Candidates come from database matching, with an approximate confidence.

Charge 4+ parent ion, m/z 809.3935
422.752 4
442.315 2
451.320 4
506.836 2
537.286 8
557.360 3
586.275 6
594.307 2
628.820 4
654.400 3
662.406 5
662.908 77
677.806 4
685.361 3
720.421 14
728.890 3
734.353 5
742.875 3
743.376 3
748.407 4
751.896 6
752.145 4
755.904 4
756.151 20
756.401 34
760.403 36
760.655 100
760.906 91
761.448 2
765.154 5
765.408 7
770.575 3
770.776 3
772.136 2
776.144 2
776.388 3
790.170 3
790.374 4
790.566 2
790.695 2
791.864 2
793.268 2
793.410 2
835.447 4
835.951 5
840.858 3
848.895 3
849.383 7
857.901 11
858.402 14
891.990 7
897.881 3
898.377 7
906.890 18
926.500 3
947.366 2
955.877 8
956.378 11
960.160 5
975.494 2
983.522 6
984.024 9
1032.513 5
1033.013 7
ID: [TMTpro]-RNSLS[Phospho]NDNS[Phospho]LDDDPNTEK[TMTpro]K[TMTpro], probability 60% or [TMTpro]-RNS[Phospho]LSNDNS[Phospho]LDDDPNTEK[TMTpro]K[TMTpro], probability 35%
Same sequence; the site is what is uncertain.
From protein: WD repeat-containing protein, putative (PF3D7_1228800, Q8I5D0); Location: 971-989; Species: Plasmodium falciparum
Interpreted peaks (best match): 451.32 y1+, 442.32 y2++, 506.84 y3++, 557.36 y4++, 662.91 y6++, 720.42 y7++, 835.45 y9++, 891.99 y10++, 975.49 y11++, 1032.51 y12++, 858.40 y16+++, 586.28 b7++, 840.86 b11++, 955.88 b13++, 654.40 y6-NH3++, 926.50 y11-H3PO4++, 983.52 y12-H3PO4++, 422.75 b5-H3PO4++, 537.29 b7-H3PO4++, 594.31 b8-H3PO4++, 677.81 b9-H3PO4++, 734.35 b10-H3PO4++, 791.86 b11-H3PO4++, 849.38 b12-H3PO4++, 906.89 b13-H3PO4++, 947.37 b13-NH3++, 835.95 y9++ iso1, 956.38 b13++ iso1, 984.02 y12-H3PO4++ iso1, 1033.01 y12++ iso1

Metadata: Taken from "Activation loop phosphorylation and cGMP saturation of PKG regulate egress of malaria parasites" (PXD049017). Sample from Plasmodium falciparum 3D7. Sample details: strain: 3D7; material: schizonts; treatment: compound 2 for 2 h then washout for 15 min; extract: phosphopeptides (SMOAC TiO2 and Fe-NTA), high pH reversed-phase fraction; tmt mix: PKG-GFP control, pkg T695A and pkg T695E lines (rapamycin treated), 3 biological x 2 technical replicates; fraction: 4. Peptides were generated by digestion with trypsin. Spectra were recorded on Orbitrap Eclipse using CID fragmentation.